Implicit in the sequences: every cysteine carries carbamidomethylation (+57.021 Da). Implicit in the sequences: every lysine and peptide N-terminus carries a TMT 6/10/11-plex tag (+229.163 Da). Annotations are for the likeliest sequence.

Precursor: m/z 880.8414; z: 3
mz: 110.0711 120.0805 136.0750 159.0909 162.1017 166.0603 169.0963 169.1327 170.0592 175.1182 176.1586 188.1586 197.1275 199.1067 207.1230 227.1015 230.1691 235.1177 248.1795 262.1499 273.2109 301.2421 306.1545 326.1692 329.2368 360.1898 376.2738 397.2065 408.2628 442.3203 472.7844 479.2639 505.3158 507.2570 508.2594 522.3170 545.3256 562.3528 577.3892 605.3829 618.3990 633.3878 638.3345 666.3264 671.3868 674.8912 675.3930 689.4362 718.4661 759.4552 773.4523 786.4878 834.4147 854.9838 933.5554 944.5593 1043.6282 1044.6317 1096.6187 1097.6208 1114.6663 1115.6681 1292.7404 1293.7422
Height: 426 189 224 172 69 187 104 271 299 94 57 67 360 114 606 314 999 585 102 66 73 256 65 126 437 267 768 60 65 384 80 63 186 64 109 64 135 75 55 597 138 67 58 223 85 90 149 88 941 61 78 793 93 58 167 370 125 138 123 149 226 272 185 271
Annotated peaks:
y1 376.2738
y2 505.3158
y3 618.3990
y4 689.4362
y5 786.4878
y6 933.5554
y7 1096.6187
y9 1292.7404
b1 329.2368
b2 442.3203
b3 605.3829
b4 718.4661
b6 944.5593
b7 1043.6282
b8 1114.6663
b10(2+) 674.8912
a1 301.2421
a3 577.3892
int AP 169.0963
int PV-CO 169.1327
int PV 197.1275
int PE-CO 199.1067
int PH-CO 207.1230
int PE 227.1015
int PH 235.1177
int APH 306.1545
int PEV 326.1692
int PVY 360.1898
int PEVA 397.2065
int PVYF 507.2570
imm H 110.0711
imm F 120.0805
imm Y 136.0750
intact tag 230.1691
b10(2+) M+1 675.3930
b7 M+1 1044.6317
y7 M+1 1097.6208
b8 M+1 1115.6681
y9 M+1 1293.7422
Proposed sequence: VIYLPEVAPHPVYFPALEK (prob. 99%)
Calculated mass: 2639.5133 Da
Error: -4.1 ppm
Bonds covered: 15 of 18
Order taken from the database: P5-E6, P9-H10, P11-V12

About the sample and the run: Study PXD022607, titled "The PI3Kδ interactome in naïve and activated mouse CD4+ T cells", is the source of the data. The origin of the sample is Mus musculus. Sample details: material: CD4+ T cell blasts; extract: streptavidin affinity purification; mixed: p110δ-AviTag vs control pull-down, unstimulated vs TCR-stimulated. Proteolysis was carried out with trypsin. MS/MS on Q Exactive Plus, fragmentation by HCD.